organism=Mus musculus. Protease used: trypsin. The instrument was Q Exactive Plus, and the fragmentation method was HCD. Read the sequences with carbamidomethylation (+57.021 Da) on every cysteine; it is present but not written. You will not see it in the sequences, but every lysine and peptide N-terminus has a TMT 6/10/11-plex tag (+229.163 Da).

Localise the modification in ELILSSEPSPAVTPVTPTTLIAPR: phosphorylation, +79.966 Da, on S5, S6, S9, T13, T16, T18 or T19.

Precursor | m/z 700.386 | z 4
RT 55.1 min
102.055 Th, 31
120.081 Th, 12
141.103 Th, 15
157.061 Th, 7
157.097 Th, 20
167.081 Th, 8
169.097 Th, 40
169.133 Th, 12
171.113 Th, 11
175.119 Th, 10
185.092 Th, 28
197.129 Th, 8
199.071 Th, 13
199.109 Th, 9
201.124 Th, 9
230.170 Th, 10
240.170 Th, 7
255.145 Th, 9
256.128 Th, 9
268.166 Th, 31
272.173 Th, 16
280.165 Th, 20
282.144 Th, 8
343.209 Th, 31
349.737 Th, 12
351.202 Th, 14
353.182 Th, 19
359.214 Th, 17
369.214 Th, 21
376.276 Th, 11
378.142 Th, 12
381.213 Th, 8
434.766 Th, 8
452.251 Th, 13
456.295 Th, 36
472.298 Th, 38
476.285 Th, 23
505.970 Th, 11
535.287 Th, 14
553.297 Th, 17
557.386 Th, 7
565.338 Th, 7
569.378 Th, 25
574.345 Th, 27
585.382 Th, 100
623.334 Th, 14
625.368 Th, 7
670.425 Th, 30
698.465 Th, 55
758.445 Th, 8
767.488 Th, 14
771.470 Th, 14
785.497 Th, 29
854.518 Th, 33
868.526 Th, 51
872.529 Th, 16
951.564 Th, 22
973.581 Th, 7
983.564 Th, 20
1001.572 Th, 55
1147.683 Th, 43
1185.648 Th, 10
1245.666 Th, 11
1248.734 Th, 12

Site = T16; peptide = ELILSSEPSPAVTPVT(ph)PTTLIAPR. T16 fits y8^2 at 434.766, y7 at 771.470 and y8 at 868.526; the alternative, T18, fails to. y11^2 at 623.334 and y11 at 1245.666 can be matched with the modification on T16, but not with it on T13. There is a fit between y6 at 670.425, y7 at 771.470 and y8 at 868.526 and T16, and none between y6 at 670.425, y7 at 771.470 and y8 at 868.526 and T19.

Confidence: 0.99
Marked peaks: y1 175.119; y2 272.173; y3 343.209; y4 456.295; y5 569.378; y6 670.425; y7 771.470; y8 868.526; y8^2 434.766; y11 1245.666; y11^2 623.334; b1 359.214; b2 472.298; b3 585.382; b4 698.465; b5 785.497; b6 872.529; b7 1001.572; b9 1185.648; y2-17 255.145; y9-98 951.564; y9-98^2 476.285; y11-98 1147.683; y11-98^2 574.345; y12-98 1248.734; y15-98^2 758.445; b5-18 767.488; b6-18 854.518; b7-18 983.564; a3 557.386; a7 973.581; PA-28 internal 141.103; PS-28 internal 157.097; PS-18 internal 167.081; PA internal 169.097; PV-28 internal 169.133; AV internal 171.113; PS internal 185.092; PV internal 197.129; TP internal 199.109; LS internal 201.124; SPA internal 256.128; PAV internal 268.166; PSP internal 282.144; PSPA internal 353.182; PAVT internal 369.214; PVT(ph) internal 378.142; PSPAV internal 452.251; PSPAVT internal 553.297; PAVTPV internal 565.338; immonium E 102.055; intact tag 230.170